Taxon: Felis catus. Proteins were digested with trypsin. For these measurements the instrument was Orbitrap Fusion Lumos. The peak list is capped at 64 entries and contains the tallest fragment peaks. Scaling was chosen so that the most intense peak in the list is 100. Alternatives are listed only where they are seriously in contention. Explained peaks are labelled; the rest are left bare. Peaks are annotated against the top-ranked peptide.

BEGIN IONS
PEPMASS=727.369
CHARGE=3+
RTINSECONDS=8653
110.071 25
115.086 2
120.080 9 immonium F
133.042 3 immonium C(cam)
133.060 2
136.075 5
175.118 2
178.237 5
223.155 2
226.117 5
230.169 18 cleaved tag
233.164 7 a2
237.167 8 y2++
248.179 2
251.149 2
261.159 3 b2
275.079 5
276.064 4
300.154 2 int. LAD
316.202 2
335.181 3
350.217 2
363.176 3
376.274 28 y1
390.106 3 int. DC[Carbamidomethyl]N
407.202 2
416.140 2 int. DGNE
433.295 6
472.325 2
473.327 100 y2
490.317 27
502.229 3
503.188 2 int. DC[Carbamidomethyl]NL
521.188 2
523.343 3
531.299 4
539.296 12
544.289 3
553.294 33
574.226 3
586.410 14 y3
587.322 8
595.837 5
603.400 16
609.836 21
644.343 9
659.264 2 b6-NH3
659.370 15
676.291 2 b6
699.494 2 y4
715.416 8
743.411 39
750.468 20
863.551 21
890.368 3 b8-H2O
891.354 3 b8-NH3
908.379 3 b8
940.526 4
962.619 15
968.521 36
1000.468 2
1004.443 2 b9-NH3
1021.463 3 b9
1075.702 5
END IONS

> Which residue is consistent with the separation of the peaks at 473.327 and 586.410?
It works out to 113.083, which fits leucine or isoleucine (L/I) (residue mass 113.084).

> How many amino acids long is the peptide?
Peptide length = 17 residues.

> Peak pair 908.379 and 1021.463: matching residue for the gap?
With a residue mass of 113.084, leucine or isoleucine (L/I) matches the gap of 113.084.

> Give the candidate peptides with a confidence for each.
FLDGNEMTLADC[Carbamidomethyl]NLLPK[TMT6plex]
Match probability: 99%
Not ruled out: none in contention

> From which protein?
Chloride intracellular channel protein (CLIC4, A0ABI8AD37), residues 178 to 194.